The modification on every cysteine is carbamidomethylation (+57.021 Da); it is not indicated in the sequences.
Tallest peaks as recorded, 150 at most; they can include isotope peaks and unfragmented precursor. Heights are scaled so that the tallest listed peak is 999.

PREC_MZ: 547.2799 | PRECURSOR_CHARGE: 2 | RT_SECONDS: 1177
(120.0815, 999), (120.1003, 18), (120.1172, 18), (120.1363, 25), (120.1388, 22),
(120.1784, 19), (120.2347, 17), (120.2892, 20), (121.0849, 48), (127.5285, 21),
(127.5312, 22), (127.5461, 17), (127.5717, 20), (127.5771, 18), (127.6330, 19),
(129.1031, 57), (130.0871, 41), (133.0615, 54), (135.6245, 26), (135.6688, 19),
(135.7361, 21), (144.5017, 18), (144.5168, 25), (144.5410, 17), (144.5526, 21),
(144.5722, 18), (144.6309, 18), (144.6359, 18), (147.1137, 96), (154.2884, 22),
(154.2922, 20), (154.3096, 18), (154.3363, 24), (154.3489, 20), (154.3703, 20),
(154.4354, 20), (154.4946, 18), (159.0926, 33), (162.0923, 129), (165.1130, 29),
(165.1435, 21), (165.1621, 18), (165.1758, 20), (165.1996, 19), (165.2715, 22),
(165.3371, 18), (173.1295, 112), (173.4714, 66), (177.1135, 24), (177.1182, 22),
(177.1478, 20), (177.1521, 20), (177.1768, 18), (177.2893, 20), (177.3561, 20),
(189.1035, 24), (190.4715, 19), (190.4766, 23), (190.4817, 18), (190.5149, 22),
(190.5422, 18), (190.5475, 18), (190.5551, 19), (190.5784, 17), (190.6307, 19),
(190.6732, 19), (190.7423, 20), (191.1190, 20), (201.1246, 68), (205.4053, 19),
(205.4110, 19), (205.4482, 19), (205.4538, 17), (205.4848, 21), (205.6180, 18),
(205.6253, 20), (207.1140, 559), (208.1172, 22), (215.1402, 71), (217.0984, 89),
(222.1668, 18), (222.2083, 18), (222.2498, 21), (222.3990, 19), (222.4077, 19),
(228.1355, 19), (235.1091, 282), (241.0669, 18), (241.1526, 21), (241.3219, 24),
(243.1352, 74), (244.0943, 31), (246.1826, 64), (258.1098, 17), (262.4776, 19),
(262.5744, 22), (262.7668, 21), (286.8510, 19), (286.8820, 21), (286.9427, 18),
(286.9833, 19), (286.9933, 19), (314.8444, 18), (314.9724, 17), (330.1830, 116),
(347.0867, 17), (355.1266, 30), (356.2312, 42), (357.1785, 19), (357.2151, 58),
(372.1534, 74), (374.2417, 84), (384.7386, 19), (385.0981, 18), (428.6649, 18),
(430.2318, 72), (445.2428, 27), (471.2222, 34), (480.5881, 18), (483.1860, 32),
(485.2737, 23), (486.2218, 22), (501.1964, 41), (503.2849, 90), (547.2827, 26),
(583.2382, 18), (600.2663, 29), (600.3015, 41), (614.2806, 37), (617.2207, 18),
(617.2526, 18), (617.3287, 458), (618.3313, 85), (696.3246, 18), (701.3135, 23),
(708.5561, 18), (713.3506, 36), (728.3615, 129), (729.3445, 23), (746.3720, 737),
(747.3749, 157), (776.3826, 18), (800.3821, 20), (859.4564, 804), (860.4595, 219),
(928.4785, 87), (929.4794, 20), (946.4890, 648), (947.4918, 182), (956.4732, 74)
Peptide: FSLENEQVK - very high, 99%
Modifications: none
Molecular formula: C48H76N12O17
Precursor mass error: +0.1 ppm
Share of listed intensity explained: 74%
Backbone bonds with an ion: 8 of 8
From protein: Peptidyl-prolyl cis-trans isomerase ppiD (ppiD, Q1Q206)
Protein positions: 168-176
Organism: Kuenenia stuttgartiensis
Precursor neutral mass: 1092.545 Da
Stretches of unproven order: none
Marked peaks: 147.1137 y(1), 246.1826 y(2), 374.2417 y(3), 503.2849 y(4), 617.3287 y(5), 746.3720 y(6), 859.4564 y(7), 430.2318 y(7)++, 946.4890 y(8), 235.1091 b(2), 129.1031 y(1)-H2O, 130.0871 y(1)-NH3, 356.2312 y(3)-H2O, 357.2151 y(3)-NH3, 485.2737 y(4)-H2O, 600.3015 y(5)-NH3, 728.3615 y(6)-H2O, 729.3445 y(6)-NH3, 928.4785 y(8)-H2O, 217.0984 b(2)-H2O, 330.1830 b(3)-H2O, 207.1140 a(2), 547.2827 precursor++, 173.1295 internal SL-CO, 201.1246 internal SL, 215.1402 internal LE-CO, 228.1355 internal QV, 243.1352 internal LE, 244.0943 internal EN, 258.1098 internal EQ, 357.1785 internal LEN, 372.1534 internal NEQ, 471.2222 internal NEQV, 486.2218 internal LENE, 501.1964 internal ENEQ, 120.0815 immonium F, 208.1172 a(2) isotope, 618.3313 y(5) isotope, 747.3749 y(6) isotope, 860.4595 y(7) isotope, 929.4794 y(8)-H2O isotope, 947.4918 y(8) isotope

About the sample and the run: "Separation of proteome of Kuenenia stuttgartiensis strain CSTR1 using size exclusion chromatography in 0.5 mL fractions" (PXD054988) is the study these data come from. The sample under study is from Candidatus Kuenenia stuttgartensis. Sample details: run type: fraction series; strain: CSTR1; material: cell extract; extract: size exclusion fraction F3 (0.5 mL); fraction: F3. Proteolysis: trypsin. Acquisition: HCD on Orbitrap Fusion.